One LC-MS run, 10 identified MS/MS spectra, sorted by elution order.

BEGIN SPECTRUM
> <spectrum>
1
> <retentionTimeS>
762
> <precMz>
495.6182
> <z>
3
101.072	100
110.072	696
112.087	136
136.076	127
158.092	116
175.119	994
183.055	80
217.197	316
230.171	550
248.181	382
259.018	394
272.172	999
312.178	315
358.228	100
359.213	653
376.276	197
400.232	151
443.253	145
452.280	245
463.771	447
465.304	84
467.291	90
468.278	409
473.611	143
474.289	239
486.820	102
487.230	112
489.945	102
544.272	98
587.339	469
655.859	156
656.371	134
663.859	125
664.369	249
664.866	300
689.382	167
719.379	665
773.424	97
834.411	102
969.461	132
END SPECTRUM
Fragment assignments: 175.119 (y1); 312.178 (y2); 474.289 (b4²⁺); 587.339 (b6²⁺); 158.092 (y1-NH3); 489.945 (prec-NH3³⁺); 110.072 (Imm-H); 112.087 (Imm-R-NH3); 230.171 (intact tag)
Rank 1: [TMT6plex]-C[Carbamidomethyl]SLK[TMT6plex]PEHR
Chance of being right: 85%
Other candidates: none close
Molecular formula: C58[13C]8H111N17[15N]2O17S
Calculated monoisotopic mass: 1483.8335 Da
Mass error: -0.5 ppm
Bond coverage: 3 of 7
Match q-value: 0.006
Precursor neutral mass: 1483.833 Da

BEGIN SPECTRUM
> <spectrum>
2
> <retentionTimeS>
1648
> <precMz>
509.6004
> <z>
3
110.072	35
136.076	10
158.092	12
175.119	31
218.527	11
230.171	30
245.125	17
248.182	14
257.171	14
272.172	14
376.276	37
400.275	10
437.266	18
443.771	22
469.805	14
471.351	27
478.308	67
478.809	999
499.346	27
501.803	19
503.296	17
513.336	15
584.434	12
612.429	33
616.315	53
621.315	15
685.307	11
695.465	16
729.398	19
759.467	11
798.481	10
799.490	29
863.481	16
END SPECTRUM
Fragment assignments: 175.119 (y1); 272.172 (y2); 685.307 (y5); 616.315 (b4); 729.398 (b5); 158.092 (y1-NH3); 110.072 (Imm-H); 230.171 (intact tag)
Rank 1: [TMT6plex]-SPSDILEM[Oxidation]HPR
Chance of being right: 90%
Other candidates: none close
Molecular formula: C62[13C]4H108N17[15N]O21S
Calculated monoisotopic mass: 1525.7762 Da
Mass error: +2.1 ppm
Bond coverage: 5 of 10
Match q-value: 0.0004
Precursor neutral mass: 1525.779 Da

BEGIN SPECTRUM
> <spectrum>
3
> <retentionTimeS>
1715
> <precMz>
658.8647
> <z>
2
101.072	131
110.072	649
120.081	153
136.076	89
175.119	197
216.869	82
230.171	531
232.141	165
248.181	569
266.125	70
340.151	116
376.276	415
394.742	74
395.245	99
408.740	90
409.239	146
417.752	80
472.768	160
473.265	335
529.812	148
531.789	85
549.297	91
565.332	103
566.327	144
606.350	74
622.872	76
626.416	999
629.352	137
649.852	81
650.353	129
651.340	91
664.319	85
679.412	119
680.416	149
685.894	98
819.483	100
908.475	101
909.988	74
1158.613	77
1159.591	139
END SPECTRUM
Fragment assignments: 175.119 (y1); 232.141 (y2); 819.483 (b5); 649.852 (prec-H2O²⁺); 650.353 (prec-NH3²⁺); 110.072 (Imm-H); 120.081 (Imm-F); 230.171 (intact tag)
Rank 1: [TMT6plex]-SEFLLHEGR
Chance of being right: 90%
Other candidates: none close
Molecular formula: C56[13C]4H94N15[15N]O17
Calculated monoisotopic mass: 1315.7087 Da
Mass error: +4.6 ppm
Bond coverage: 3 of 8
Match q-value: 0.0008
Precursor neutral mass: 1315.715 Da

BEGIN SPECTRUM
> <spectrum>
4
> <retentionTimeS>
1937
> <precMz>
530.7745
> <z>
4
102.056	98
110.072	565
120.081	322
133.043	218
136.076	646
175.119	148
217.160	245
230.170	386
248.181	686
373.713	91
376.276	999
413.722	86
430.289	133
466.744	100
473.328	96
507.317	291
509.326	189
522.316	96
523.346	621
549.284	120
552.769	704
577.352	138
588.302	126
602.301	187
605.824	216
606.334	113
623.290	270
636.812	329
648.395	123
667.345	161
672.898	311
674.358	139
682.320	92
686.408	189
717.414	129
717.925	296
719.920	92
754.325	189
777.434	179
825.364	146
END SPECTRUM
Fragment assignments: 376.276 (y1); 523.346 (y2); 686.408 (y3); 373.713 (b4²⁺); 466.744 (b6²⁺); 552.769 (b8²⁺); 602.301 (b9²⁺); 682.320 (b10²⁺); 102.056 (Imm-E); 110.072 (Imm-H); 120.081 (Imm-F); 133.043 (Imm-C(cam)); 136.076 (Imm-Y); 230.170 (intact tag)
Rank 1: [TMT6plex]-HELHADGDVC[Carbamidomethyl]AYFK[TMT6plex]
Chance of being right: 99%
Other candidates: none close
Molecular formula: C89[13C]8H144N22[15N]2O27S
Calculated monoisotopic mass: 2119.0563 Da
Mass error: +6.0 ppm
Bond coverage: 8 of 13
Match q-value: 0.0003
Precursor neutral mass: 2119.069 Da
Probably co-isolated: [TMT6plex]-YDDMATC[Carbamidomethyl]MK[TMT6plex] (3+), giving 507.317 (y2); 623.290 (b3); 667.345 (y3); 754.325 (b4); 825.364 (b5)

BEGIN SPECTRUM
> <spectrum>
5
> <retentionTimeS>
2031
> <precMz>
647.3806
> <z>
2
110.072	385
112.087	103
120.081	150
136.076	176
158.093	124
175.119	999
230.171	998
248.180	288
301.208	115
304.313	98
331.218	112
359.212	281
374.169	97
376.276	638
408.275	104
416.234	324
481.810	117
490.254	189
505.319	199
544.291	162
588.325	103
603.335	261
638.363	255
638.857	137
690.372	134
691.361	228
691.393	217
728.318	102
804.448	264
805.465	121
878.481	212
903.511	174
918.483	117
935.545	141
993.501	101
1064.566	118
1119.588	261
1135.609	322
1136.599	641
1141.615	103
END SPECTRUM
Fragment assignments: 376.276 (y1); 505.319 (y2); 935.545 (y6); 359.212 (b1); 490.254 (b2); 603.335 (b3); 690.372 (b4); 918.483 (b6); 331.218 (a1); 230.171 (intact tag)
Rank 1: [TMT6plex]-EMLSVEK[TMT6plex]
Chance of being right: 99%
Other candidates: none close
Molecular formula: C51[13C]8H102N10[15N]2O17S
Calculated monoisotopic mass: 1292.7416 Da
Mass error: +3.9 ppm
Bond coverage: 6 of 6
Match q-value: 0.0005
Precursor neutral mass: 1292.747 Da
Probably co-isolated: [TMT6plex]-ADQFLVTDR (2+), giving 175.119 (y1); 416.234 (b2); 544.291 (b3); 691.361 (b4); 804.448 (b5); 903.511 (b6); 993.501 (y8); 1119.588 (b8)

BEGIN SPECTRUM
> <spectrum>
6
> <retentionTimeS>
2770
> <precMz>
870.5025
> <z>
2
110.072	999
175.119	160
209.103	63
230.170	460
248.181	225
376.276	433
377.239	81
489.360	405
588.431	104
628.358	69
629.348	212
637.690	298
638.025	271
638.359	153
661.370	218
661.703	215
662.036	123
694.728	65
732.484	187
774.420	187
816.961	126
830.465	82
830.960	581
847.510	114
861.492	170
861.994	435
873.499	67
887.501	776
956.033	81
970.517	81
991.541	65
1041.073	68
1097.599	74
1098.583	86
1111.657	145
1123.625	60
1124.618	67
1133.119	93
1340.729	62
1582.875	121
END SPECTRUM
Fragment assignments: 175.119 (y1); 1111.657 (y9); 1340.729 (y11); 629.348 (b4); 970.517 (b7); 1098.583 (b8); 377.239 (y6-NH3²⁺); 861.492 (prec-H2O²⁺); 861.994 (prec-NH3²⁺); 230.170 (intact tag)
Rank 1: [TMT6plex]-GLNDNQVQQLLLR
Chance of being right: 90%
Other candidates: none close
Molecular formula: C72[13C]4H131N22[15N]O23
Calculated monoisotopic mass: 1738.9893 Da
Mass error: +0.7 ppm
Bond coverage: 5 of 12
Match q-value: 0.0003
Precursor neutral mass: 1738.990 Da

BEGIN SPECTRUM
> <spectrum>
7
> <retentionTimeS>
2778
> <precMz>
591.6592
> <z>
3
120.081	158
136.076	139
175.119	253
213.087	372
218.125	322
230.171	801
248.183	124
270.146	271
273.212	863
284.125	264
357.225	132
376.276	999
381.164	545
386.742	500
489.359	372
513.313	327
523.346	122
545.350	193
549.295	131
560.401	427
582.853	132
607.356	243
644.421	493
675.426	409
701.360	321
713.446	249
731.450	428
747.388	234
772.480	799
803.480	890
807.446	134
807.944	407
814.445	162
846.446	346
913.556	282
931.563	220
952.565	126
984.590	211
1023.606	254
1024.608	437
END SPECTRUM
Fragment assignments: 175.119 (y1); 701.360 (y6); 814.445 (y7); 846.446 (b6); 545.350 (a3); 230.171 (intact tag)
Rank 1: [TMT6plex]-LETGSELLSLNPDR
Chance of being right: 90%
Other candidates: none close
Molecular formula: C73[13C]4H130N19[15N]O27
Calculated monoisotopic mass: 1771.9519 Da
Mass error: +2.2 ppm
Bond coverage: 4 of 13
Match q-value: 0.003
Precursor neutral mass: 1771.956 Da
Probably co-isolated: [TMT6plex]-ITTVSLSAPDALK[TMT6plex] (3+), giving 376.276 (y1); 489.359 (y2); 560.401 (y3); 644.421 (b4); 675.426 (y4); 731.450 (b5); 772.480 (y5); 931.563 (b7)

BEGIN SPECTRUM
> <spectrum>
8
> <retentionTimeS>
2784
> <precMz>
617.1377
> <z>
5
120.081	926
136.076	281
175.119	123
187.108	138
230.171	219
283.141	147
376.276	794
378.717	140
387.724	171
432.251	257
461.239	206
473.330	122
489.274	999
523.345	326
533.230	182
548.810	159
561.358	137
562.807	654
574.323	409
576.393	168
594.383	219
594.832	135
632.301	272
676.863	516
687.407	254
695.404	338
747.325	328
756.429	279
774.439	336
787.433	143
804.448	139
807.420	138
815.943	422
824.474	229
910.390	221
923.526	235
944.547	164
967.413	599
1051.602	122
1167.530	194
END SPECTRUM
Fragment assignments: 376.276 (y1); 523.345 (y2); 594.383 (y3); 824.474 (y5); 1051.602 (y7); 594.832 (y8²⁺); 787.433 (y13²⁺); 815.943 (y14²⁺); 695.404 (b5); 432.251 (b7²⁺); 489.274 (b8²⁺); 562.807 (b9²⁺); 676.863 (b11²⁺); 387.724 (b6-H2O²⁺); 283.141 (internal-PAN); 120.081 (Imm-F); 230.171 (intact tag)
Rank 1: [TMT6plex]-LHGGTPANFLDVGGGATVHQVTEAFK[TMT6plex]
Chance of being right: 99%
Other candidates: none close
Molecular formula: C133[13C]8H219N35[15N]2O40
Calculated monoisotopic mass: 3080.6449 Da
Mass error: +2.3 ppm
Bond coverage: 13 of 25
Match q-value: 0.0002
Precursor neutral mass: 3080.652 Da

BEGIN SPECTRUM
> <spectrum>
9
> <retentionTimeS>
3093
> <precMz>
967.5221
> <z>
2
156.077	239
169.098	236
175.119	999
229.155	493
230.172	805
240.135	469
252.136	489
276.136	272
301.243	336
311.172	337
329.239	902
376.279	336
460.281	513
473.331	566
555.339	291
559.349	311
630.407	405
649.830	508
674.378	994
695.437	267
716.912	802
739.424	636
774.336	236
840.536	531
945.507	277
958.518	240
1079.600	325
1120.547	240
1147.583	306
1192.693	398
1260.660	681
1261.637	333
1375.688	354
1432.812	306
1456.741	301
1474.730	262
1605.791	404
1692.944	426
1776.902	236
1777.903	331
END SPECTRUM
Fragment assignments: 175.119 (y1); 1147.583 (y11); 1260.660 (y12); 1375.688 (y13); 1605.791 (y15); 329.239 (b1); 460.281 (b2); 559.349 (b3); 674.378 (b4); 1456.741 (y14-H2O); 301.243 (a1); 958.518 (prec-H2O²⁺); 230.172 (intact tag)
Rank 1: [TMT6plex]-VMVDLGSGPLTLMTDR
Chance of being right: 90%
Other candidates: none close
Molecular formula: C80[13C]4H145N20[15N]O26S2
Calculated monoisotopic mass: 1933.0216 Da
Mass error: +4.2 ppm
Bond coverage: 6 of 15
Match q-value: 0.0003
Precursor neutral mass: 1933.030 Da

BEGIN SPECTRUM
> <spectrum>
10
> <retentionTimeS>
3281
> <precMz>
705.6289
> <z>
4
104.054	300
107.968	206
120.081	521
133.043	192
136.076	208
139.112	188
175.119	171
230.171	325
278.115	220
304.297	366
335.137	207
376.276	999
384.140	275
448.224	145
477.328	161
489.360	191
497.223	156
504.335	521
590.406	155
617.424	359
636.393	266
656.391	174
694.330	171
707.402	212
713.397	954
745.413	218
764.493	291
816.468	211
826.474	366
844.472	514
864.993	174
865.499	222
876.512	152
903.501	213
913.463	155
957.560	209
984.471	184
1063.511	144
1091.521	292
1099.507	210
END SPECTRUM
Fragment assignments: 376.276 (y1); 504.335 (y2); 617.424 (y3); 764.493 (y4); 816.468 (y12²⁺); 864.993 (y13²⁺); 656.391 (b4); 713.397 (b5); 1091.521 (b8); 913.463 (b7-H2O); 1063.511 (a8); 104.054 (Imm-M); 120.081 (Imm-F); 133.043 (Imm-C(cam)); 230.171 (intact tag); 865.499 (y13²⁺ iso1)
Rank 1: [TMT6plex]-DPTLGMSC[Carbamidomethyl]PPPAFVDQLFLQK[TMT6plex]
Chance of being right: 90%
Other candidates: none close
Molecular formula: C123[13C]8H205N27[15N]2O35S2
Calculated monoisotopic mass: 2818.4803 Da
Mass error: +2.2 ppm
Bond coverage: 8 of 20
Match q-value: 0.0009
Precursor neutral mass: 2818.486 Da

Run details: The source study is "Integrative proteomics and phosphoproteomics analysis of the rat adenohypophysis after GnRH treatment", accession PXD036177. Sample from Rattus norvegicus. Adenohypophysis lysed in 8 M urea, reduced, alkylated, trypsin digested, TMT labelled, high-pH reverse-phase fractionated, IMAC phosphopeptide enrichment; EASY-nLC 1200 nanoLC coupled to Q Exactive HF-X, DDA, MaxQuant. Conditions of this sample: material: adenohypophysis; multiplexed conditions: negative control and GnRH (gonadorelin) treated. The proteins had been digested by trypsin. Frag. method: HCD.